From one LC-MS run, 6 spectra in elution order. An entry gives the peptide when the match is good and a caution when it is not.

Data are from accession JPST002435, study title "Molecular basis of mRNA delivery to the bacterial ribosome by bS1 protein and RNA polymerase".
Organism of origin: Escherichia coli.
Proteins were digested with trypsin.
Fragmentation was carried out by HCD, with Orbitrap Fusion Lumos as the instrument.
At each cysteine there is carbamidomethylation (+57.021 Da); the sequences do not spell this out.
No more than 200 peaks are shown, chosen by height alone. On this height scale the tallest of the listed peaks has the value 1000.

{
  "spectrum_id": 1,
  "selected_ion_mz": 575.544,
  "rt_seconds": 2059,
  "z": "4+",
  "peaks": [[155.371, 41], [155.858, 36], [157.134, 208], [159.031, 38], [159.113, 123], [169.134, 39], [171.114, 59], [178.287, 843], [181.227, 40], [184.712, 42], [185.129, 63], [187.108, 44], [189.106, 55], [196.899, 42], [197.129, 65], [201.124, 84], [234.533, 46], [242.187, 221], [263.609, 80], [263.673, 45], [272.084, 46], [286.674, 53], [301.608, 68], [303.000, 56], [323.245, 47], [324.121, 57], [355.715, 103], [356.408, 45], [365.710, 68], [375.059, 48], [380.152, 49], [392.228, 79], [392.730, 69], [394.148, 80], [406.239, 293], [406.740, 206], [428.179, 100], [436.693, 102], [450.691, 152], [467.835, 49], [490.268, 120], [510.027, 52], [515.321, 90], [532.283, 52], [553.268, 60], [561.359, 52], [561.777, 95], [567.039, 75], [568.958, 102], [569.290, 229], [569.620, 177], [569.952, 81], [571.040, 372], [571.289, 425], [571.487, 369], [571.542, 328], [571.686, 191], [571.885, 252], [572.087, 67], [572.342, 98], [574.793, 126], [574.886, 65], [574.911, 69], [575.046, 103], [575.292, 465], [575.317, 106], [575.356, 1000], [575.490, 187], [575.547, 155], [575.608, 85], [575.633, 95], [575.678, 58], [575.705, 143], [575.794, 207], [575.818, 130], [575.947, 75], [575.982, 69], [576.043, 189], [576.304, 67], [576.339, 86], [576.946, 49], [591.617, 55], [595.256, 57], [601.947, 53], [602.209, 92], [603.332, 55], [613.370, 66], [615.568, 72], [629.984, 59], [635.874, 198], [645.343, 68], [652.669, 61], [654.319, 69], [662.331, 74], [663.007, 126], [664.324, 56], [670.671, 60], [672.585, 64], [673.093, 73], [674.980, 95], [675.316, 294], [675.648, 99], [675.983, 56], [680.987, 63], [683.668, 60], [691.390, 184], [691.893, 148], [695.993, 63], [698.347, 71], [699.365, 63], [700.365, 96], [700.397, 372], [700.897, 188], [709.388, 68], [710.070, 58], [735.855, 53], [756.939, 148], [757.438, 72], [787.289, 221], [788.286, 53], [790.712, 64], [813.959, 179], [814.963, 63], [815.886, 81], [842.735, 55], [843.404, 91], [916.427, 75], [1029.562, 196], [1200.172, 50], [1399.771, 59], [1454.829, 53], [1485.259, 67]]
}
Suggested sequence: EHGMM[Oxidation]ANIEIKPTTGTGPLTGK
Match confidence: uncertain
Other possibilities: EHGM[Oxidation]MANIEIKPTTGTGPLTGK - uncertain
Matched peaks (top candidate): 515.321: y5; 572.342: y6; 286.674: y6(2+); 365.710: y8(2+); 1029.562: y11; 635.874: y13(2+); 700.397: y14(2+); 756.939: y15(2+); 813.959: y16(2+); 602.209: b5; 301.608: b5(2+); 787.289: b7; 394.148: b7(2+); 450.691: b8(2+); 187.108: y2-NH3; 201.124: y4-NH3(2+); 691.390: y14-H2O(2+); 571.040: precursor-H2O(4+); 571.289: precursor-NH3(4+); 575.547: precursor(4+); 571.542: precursor-NH3(4+) 13C; 691.893: y14-H2O(2+) 13C; 700.897: y14(2+) 13C; 757.438: y15(2+) 13C; 788.286: b7 13C

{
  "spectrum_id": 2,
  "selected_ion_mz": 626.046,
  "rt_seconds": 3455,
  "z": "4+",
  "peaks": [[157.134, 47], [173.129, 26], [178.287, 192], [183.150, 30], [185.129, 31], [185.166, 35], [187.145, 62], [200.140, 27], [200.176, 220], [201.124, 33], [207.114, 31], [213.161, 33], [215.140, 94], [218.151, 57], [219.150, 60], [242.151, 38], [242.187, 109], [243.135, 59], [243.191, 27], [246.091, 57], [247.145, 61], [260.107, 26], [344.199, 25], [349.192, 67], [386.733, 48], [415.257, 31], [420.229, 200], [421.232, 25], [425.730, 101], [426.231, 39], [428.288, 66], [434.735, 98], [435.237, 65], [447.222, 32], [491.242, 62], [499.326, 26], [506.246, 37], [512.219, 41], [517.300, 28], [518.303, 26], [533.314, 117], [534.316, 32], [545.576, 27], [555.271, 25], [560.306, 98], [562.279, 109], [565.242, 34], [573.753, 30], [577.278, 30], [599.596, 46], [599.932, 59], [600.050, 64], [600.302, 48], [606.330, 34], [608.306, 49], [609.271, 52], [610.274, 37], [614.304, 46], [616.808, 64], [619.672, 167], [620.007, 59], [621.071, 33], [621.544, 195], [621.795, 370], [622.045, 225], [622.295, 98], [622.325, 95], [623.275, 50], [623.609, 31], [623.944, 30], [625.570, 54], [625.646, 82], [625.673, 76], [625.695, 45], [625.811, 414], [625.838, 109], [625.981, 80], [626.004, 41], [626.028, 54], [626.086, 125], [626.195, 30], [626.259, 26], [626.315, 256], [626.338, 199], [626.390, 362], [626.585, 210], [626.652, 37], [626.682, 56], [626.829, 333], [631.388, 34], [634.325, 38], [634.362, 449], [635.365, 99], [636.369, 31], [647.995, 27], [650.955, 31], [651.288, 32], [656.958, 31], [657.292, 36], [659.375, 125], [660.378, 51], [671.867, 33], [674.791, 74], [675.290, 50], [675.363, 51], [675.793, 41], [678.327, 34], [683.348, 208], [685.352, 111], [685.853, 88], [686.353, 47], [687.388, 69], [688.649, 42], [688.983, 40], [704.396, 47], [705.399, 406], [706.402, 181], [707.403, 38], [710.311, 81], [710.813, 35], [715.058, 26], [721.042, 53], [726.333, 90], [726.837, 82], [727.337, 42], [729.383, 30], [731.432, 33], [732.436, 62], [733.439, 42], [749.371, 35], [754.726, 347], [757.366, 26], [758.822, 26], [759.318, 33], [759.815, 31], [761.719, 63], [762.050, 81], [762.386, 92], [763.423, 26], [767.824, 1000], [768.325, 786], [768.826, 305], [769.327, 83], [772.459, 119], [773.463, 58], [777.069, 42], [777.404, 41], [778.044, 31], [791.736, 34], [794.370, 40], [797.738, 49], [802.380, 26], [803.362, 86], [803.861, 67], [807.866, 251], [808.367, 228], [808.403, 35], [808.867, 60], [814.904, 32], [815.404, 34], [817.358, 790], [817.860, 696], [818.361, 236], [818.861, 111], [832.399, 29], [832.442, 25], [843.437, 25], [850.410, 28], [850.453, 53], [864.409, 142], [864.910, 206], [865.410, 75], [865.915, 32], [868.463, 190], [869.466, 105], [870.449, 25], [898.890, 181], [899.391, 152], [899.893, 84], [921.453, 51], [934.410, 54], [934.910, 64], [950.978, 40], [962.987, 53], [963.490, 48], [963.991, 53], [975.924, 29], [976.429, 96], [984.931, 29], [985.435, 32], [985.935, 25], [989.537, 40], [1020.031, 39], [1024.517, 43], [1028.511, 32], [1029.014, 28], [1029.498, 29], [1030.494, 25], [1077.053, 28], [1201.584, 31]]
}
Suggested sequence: ANGIEHSNAHDAMADVYATIAMAK
Match confidence: secure
Modifications: none
Explained intensity: 50%
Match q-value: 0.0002
Matched peaks: 218.151: y2; 349.192: y3; 420.229: y4; 533.314: y5; 634.362: y6; 705.399: y7; 868.463: y8; 434.735: y8(2+); 573.753: b11(2+); 609.271: b12(2+); 674.791: b13(2+); 710.311: b14(2+); 767.824: b15(2+); 512.219: b15(3+); 817.358: b16(2+); 898.890: b17(2+); 599.596: b17(3+); 934.410: b18(2+); 623.275: b18(3+); 984.931: b19(2+); 656.958: b19(3+); 200.140: y2-H2O; 201.124: y2-NH3; 687.388: y7-H2O; 344.199: y7-H2O(2+); 850.453: y8-H2O; 425.730: y8-H2O(2+); 565.242: b11-NH3(2+); 758.822: b15-H2O(2+); 975.924: b19-H2O(2+); 976.429: b19-NH3(2+); 621.544: precursor-H2O(4+); 621.795: precursor-NH3(4+); 157.134: internal IA-CO; 185.129: internal IA; 187.145: internal TI-CO; 215.140: internal TI; 243.135: internal IE; 421.232: y4 13C; 426.231: y8-H2O(2+) 13C; 435.237: y8(2+) 13C; 534.316: y5 13C; 599.932: b17(3+) 13C; 622.045: precursor-NH3(4+) 13C; 622.295: precursor-NH3(4+) 13C2; 623.609: b18(3+) 13C; 623.944: b18(3+) 13C2; 635.365: y6 13C; 636.369: y6 13C2; 657.292: b19(3+) 13C; 675.290: b13(2+) 13C; 675.793: b13(2+) 13C2; 706.402: y7 13C; 707.403: y7 13C2; 710.813: b14(2+) 13C; 759.318: b15-H2O(2+) 13C; 759.815: b15-H2O(2+) 13C2; 768.325: b15(2+) 13C; 768.826: b15(2+) 13C2; 769.327: b15(2+) 13C3; 817.860: b16(2+) 13C; 818.361: b16(2+) 13C2; 818.861: b16(2+) 13C3; 869.466: y8 13C; 899.391: b17(2+) 13C; 899.893: b17(2+) 13C2; 934.910: b18(2+) 13C; 985.435: b19(2+) 13C; 985.935: b19(2+) 13C2

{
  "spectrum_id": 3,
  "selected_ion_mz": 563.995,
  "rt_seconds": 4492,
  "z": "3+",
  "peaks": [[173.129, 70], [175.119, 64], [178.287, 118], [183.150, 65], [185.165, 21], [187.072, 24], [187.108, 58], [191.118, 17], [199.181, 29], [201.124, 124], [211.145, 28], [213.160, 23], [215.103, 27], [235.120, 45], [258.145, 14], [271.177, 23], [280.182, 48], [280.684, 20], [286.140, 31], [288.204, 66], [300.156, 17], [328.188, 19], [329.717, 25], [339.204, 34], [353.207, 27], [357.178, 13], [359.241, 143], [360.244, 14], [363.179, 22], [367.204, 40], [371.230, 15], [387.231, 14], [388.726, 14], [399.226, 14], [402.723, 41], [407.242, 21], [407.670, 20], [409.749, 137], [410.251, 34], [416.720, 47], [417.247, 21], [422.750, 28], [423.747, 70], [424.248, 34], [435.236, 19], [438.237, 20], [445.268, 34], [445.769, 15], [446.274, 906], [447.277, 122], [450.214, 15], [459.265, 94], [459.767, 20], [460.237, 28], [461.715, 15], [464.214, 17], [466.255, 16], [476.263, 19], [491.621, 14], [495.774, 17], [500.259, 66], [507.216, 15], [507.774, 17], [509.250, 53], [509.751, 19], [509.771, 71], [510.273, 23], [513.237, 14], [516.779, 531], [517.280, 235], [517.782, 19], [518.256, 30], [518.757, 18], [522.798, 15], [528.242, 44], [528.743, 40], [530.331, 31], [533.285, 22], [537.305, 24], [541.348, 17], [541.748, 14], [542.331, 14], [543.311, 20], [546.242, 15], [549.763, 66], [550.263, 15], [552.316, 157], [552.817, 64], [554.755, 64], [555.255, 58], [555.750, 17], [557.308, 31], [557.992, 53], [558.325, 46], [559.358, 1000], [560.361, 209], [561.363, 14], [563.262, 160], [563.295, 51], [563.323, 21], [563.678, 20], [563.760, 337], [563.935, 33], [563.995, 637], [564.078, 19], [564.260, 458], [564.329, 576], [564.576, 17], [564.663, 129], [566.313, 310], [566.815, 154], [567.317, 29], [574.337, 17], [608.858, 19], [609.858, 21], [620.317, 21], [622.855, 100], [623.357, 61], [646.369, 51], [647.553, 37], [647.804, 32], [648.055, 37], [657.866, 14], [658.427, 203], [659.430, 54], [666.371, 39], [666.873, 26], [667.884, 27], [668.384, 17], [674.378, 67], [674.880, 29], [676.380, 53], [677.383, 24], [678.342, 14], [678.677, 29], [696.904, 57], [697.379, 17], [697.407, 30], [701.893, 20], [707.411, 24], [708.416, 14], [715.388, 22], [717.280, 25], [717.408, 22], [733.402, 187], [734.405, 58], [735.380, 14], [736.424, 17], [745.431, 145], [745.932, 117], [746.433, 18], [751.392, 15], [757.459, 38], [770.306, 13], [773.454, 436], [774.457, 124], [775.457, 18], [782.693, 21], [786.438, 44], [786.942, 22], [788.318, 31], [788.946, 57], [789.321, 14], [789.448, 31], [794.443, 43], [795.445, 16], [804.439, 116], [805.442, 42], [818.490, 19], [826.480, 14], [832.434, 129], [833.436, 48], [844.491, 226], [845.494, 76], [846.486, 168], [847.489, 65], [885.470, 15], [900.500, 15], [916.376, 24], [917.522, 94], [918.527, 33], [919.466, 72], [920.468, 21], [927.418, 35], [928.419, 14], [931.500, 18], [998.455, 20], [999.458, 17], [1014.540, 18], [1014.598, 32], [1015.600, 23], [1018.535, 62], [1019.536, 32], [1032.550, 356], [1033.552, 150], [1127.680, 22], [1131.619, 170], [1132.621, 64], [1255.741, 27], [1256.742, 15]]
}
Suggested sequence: ISPHQLGLADVLSALR
Match confidence: secure
Modifications: none
Explained intensity: 70%
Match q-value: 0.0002
Matched peaks: 175.119: y1; 288.204: y2; 359.241: y3; 446.274: y4; 559.358: y5; 280.182: y5(2+); 658.427: y6; 329.717: y6(2+); 773.454: y7; 387.231: y7(2+); 844.491: y8; 422.750: y8(2+); 1014.598: y10; 1127.680: y11; 1255.741: y12; 696.904: y13(2+); 745.431: y14(2+); 788.946: y15(2+); 201.124: b2; 435.236: b4; 676.380: b6; 733.402: b7; 367.204: b7(2+); 846.486: b8; 423.747: b8(2+); 917.522: b9; 459.265: b9(2+); 1032.550: b10; 516.779: b10(2+); 1131.619: b11; 566.313: b11(2+); 622.855: b12(2+); 666.371: b13(2+); 701.893: b14(2+); 271.177: y2-NH3; 541.348: y5-H2O; 542.331: y5-NH3; 826.480: y8-H2O; 736.424: y14-H2O(2+); 715.388: b7-H2O; 900.500: b9-NH3; 1014.540: b10-H2O; 507.774: b10-H2O(2+); 557.308: b11-H2O(2+); 173.129: a2; 407.242: a4; 818.490: a8; 557.992: precursor-H2O(3+); 563.995: precursor(3+); 845.494: precursor(2+); 185.165: internal VL-CO; 187.072: internal AD; 187.108: internal DV-CO; 213.160: internal VL; 215.103: internal DV; 235.120: internal PH; 286.140: internal ADV; 300.156: internal LAD; 328.188: internal DVL; 357.178: internal GLAD; 363.179: internal PHQ; 371.230: internal VLSA; 399.226: internal LADV; 450.214: internal SPHQ; 476.263: internal PHQL; 533.285: internal PHQLG; 646.369: internal PHQLGL; 280.684: y5(2+) 13C; 360.244: y3 13C; 424.248: b8(2+) 13C; 447.277: y4 13C; 459.767: b9(2+) 13C; 517.280: b10(2+) 13C; 517.782: b10(2+) 13C2; 558.325: precursor-H2O(3+) 13C; 560.361: y5 13C; 561.363: y5 13C2; 564.329: precursor(3+) 13C; 564.663: precursor(3+) 13C2; 566.815: b11(2+) 13C; 567.317: b11(2+) 13C2; 623.357: b12(2+) 13C; 659.430: y6 13C; 666.873: b13(2+) 13C; 677.383: b6 13C; 697.407: y13(2+) 13C; 734.405: b7 13C; 745.932: y14(2+) 13C; 746.433: y14(2+) 13C2; 774.457: y7 13C; 775.457: y7 13C2; 789.448: y15(2+) 13C; 847.489: b8 13C; 918.527: b9 13C; 1015.600: y10 13C; 1033.552: b10 13C; 1132.621: b11 13C; 1256.742: y12 13C

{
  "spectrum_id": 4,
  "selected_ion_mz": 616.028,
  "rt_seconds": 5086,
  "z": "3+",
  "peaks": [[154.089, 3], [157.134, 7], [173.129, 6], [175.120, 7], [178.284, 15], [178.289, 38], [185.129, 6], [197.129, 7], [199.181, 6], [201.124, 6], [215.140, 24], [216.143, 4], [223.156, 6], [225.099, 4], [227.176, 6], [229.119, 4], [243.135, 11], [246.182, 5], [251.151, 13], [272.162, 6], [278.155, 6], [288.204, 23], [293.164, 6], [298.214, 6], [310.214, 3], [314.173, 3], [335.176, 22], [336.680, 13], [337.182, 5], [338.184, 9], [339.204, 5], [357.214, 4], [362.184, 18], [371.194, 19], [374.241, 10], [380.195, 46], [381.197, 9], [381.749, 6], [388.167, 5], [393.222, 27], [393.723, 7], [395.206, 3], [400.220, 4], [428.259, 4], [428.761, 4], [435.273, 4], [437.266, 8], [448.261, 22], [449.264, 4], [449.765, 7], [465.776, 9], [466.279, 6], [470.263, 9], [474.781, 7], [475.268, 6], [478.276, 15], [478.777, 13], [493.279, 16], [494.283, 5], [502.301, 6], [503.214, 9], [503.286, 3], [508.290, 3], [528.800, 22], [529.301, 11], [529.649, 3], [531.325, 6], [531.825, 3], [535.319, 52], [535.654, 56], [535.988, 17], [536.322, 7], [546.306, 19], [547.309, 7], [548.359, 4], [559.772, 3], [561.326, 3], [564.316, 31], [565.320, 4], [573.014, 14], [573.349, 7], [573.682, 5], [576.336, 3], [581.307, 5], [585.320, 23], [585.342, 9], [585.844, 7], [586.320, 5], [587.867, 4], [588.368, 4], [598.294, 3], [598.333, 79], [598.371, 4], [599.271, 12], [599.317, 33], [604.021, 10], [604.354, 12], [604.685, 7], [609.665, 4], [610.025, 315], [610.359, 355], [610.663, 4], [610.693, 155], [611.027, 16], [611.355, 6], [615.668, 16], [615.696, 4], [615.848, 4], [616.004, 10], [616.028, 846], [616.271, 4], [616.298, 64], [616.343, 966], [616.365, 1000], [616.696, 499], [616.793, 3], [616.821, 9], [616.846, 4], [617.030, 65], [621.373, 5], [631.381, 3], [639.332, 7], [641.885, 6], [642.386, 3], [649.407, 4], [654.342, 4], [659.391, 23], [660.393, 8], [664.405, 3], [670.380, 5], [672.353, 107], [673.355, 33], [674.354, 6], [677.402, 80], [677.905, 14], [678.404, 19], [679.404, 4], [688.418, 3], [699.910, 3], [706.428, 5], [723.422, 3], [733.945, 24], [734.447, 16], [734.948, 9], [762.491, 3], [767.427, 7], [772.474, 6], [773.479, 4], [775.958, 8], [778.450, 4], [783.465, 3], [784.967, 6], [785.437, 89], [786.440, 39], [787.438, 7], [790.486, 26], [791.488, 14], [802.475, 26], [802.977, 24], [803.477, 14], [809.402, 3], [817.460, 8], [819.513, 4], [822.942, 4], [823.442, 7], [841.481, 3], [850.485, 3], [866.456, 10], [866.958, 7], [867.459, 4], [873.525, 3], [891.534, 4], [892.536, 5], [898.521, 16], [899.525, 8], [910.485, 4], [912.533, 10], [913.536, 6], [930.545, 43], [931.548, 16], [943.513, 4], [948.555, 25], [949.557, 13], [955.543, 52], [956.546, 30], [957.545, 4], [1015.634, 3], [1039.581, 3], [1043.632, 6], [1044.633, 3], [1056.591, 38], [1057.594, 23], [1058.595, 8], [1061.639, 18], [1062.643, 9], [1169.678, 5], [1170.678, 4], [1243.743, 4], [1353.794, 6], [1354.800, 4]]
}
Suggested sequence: EIHIALLTGLLSHIGMK
Match confidence: secure
Modifications: none
Explained intensity: 52%
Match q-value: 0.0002
Matched peaks: 278.155: y2; 335.176: y3; 448.261: y4; 585.320: y5; 293.164: y5(2+); 672.353: y6; 336.680: y6(2+); 785.437: y7; 393.222: y7(2+); 898.521: y8; 449.765: y8(2+); 955.543: y9; 478.276: y9(2+); 1056.591: y10; 528.800: y10(2+); 1169.678: y11; 585.342: y11(2+); 641.885: y12(2+); 1353.794: y13; 733.945: y14(2+); 802.475: y15(2+); 535.319: y15(3+); 573.014: y16(3+); 243.135: b2; 380.195: b3; 493.279: b4; 564.316: b5; 677.402: b6; 339.204: b6(2+); 790.486: b7; 891.534: b8; 948.555: b9; 474.781: b9(2+); 1061.639: b10; 531.325: b10(2+); 587.867: b11(2+); 631.381: b12(2+); 699.910: b13(2+); 784.967: b15(2+); 850.485: b16(2+); 654.342: y6-H2O; 767.427: y7-H2O; 576.336: y11-H2O(2+); 362.184: b3-H2O; 475.268: b4-H2O; 546.306: b5-H2O; 659.391: b6-H2O; 772.474: b7-H2O; 873.525: b8-H2O; 437.266: b8-H2O(2+); 930.545: b9-H2O; 465.776: b9-H2O(2+); 1043.632: b10-H2O; 1243.743: b12-H2O; 775.958: b15-H2O(2+); 841.481: b16-H2O(2+); 215.140: a2; 536.322: a5; 649.407: a6; 762.491: a7; 610.025: precursor-H2O(3+); 616.028: precursor(3+); 157.134: internal IA-CO; 173.129: internal LS-CO; 185.129: internal IA; 199.181: internal LL-CO; 201.124: internal LS; 223.156: internal IH-CO; 225.099: internal SH; 227.176: internal LL; 251.151: internal IH; 272.162: internal LTG; 298.214: internal IAL; 338.184: internal LSH; 395.206: internal SHIG; 435.273: internal IHIA; 216.143: a2 13C; 337.182: y6(2+) 13C; 381.197: b3 13C; 393.723: y7(2+) 13C; 449.264: y4 13C; 466.279: b9-H2O(2+) 13C; 478.777: y9(2+) 13C; 494.283: b4 13C; 529.301: y10(2+) 13C; 531.825: b10(2+) 13C; 535.654: y15(3+) 13C; 535.988: y15(3+) 13C2; 547.309: b5-H2O 13C; 565.320: b5 13C; 573.349: y16(3+) 13C; 573.682: y16(3+) 13C2; 585.844: y11(2+) 13C; 586.320: y5 13C; 588.368: b11(2+) 13C; 610.359: precursor-H2O(3+) 13C; 610.693: precursor-H2O(3+) 13C2; 611.027: precursor-H2O(3+) 13C3; 642.386: y12(2+) 13C; 660.393: b6-H2O 13C; 673.355: y6 13C; 674.354: y6 13C2; 678.404: b6 13C; 679.404: b6 13C2; 734.447: y14(2+) 13C; 734.948: y14(2+) 13C2; 773.479: b7-H2O 13C; 786.440: y7 13C; 787.438: y7 13C2; 791.488: b7 13C; 802.977: y15(2+) 13C; 803.477: y15(2+) 13C2; 892.536: b8 13C; 899.525: y8 13C; 931.548: b9-H2O 13C; 949.557: b9 13C; 956.546: y9 13C; 957.545: y9 13C2; 1044.633: b10-H2O 13C; 1057.594: y10 13C; 1058.595: y10 13C2; 1062.643: b10 13C; 1170.678: y11 13C; 1354.800: y13 13C

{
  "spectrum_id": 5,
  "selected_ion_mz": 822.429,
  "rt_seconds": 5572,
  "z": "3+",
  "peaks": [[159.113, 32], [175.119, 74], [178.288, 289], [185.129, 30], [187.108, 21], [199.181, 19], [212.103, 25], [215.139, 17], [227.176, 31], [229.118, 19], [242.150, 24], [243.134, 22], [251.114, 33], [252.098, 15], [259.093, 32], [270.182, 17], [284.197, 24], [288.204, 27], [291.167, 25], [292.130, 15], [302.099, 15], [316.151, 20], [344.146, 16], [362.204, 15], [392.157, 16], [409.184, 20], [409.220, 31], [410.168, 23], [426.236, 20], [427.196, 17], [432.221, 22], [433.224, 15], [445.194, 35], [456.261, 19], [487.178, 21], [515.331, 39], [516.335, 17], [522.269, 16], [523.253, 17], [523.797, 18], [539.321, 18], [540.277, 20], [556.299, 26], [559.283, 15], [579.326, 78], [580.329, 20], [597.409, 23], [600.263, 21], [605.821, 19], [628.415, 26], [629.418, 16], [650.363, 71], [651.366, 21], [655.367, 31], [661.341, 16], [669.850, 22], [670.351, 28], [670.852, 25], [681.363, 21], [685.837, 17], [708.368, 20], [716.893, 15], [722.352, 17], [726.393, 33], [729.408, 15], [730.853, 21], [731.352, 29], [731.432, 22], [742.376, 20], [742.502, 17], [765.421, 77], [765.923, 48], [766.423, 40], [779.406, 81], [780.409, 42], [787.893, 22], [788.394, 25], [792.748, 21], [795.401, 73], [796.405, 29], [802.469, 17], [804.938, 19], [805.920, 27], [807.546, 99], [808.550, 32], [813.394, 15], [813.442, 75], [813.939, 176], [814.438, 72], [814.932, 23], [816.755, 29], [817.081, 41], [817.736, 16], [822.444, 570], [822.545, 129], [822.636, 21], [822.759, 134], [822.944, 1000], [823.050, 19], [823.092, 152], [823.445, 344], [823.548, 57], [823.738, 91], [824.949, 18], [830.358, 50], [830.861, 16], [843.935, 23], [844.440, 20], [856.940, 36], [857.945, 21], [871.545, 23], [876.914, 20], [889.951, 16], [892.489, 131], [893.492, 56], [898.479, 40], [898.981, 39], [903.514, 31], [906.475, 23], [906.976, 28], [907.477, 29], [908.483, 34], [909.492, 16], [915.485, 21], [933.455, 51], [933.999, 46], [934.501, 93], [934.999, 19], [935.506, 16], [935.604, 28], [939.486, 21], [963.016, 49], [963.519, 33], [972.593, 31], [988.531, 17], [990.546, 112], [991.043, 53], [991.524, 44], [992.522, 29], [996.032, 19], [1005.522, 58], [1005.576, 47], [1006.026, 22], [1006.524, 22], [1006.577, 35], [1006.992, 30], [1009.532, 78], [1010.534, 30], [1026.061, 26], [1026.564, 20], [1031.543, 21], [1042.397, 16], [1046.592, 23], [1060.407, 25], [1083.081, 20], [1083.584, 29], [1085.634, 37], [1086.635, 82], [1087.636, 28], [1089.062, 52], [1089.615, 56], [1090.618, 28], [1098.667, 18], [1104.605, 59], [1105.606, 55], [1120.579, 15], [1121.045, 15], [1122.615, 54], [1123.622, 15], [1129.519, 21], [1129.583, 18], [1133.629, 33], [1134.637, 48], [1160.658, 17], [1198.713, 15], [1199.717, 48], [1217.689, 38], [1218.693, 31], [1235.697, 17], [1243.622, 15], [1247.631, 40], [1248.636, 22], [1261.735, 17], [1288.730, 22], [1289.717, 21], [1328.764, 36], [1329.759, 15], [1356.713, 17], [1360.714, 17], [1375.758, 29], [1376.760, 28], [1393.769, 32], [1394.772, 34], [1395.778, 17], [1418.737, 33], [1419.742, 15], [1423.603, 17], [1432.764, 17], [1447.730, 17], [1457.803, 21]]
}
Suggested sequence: NGENALAFYSHYYQPLPLVLR
Match confidence: probable
Modifications: none
Explained intensity: 10%
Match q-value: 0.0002
Matched peaks: 175.119: y1; 288.204: y2; 597.409: y5; 807.546: y7; 935.604: y8; 1098.667: y9; 1261.735: y10; 824.949: y13(2+); 898.479: y14(2+); 933.999: y15(2+); 990.546: y16(2+); 1026.061: y17(2+); 1083.081: y18(2+); 816.755: precursor-NH3(3+); 808.550: y7 13C; 898.981: y14(2+) 13C; 934.501: y15(2+) 13C; 934.999: y15(2+) 13C2; 935.506: y15(2+) 13C3; 991.043: y16(2+) 13C; 1026.564: y17(2+) 13C; 1083.584: y18(2+) 13C

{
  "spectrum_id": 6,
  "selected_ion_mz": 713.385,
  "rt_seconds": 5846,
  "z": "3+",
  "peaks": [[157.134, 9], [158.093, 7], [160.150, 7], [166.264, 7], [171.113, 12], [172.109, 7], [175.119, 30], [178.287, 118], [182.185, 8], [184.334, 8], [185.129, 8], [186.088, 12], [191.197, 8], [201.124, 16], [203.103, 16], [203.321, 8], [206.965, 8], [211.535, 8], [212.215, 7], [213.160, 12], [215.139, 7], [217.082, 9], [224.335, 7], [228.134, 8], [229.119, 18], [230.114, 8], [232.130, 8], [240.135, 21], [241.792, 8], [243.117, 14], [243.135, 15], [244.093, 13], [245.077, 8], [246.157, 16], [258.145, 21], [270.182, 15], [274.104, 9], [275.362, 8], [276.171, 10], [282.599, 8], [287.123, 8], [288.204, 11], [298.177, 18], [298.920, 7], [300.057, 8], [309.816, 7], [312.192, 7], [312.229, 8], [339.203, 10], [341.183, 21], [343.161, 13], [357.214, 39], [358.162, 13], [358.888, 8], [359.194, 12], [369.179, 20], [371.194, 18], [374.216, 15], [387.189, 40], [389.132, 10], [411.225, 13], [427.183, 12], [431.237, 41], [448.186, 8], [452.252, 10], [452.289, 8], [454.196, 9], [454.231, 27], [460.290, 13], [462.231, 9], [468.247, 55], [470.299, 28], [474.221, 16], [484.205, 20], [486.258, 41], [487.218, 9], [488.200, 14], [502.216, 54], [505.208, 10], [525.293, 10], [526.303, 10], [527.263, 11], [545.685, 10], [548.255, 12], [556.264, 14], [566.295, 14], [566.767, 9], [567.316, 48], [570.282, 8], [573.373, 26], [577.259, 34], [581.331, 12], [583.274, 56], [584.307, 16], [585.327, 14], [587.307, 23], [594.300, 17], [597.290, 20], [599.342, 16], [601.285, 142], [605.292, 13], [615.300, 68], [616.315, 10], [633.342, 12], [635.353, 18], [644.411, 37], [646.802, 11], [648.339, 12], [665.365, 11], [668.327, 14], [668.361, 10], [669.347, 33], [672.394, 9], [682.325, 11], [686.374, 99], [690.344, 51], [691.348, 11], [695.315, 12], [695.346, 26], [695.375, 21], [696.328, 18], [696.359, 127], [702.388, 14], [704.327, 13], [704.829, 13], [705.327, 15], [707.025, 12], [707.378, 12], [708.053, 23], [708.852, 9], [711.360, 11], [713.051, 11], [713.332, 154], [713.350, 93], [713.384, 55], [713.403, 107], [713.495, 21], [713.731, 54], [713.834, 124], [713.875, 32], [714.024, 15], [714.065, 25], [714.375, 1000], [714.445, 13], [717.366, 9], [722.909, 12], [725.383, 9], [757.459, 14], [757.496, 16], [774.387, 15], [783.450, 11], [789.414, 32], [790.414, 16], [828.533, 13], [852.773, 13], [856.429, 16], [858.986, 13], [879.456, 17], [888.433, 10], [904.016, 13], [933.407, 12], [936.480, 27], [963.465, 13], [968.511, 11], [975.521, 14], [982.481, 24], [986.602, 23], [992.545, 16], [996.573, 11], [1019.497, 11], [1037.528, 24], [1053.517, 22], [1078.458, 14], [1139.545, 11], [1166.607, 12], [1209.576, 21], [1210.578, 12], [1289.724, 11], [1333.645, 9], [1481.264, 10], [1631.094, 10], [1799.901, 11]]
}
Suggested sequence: NASMTVIGAGSYGTALAITLAR
Match confidence: probable
Modifications: none
Explained intensity: 7%
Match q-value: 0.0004
Matched peaks: 175.119: y1; 246.157: y2; 460.290: y4; 573.373: y5; 644.411: y6; 757.496: y7; 828.533: y8; 986.602: y10; 186.088: b2; 505.208: b5; 717.366: b7; 774.387: b8; 702.388: y15-H2O(2+); 858.986: y18-H2O(2+); 968.511: y20-NH3(2+); 158.093: a2; 707.378: precursor-H2O(3+); 713.384: precursor(3+)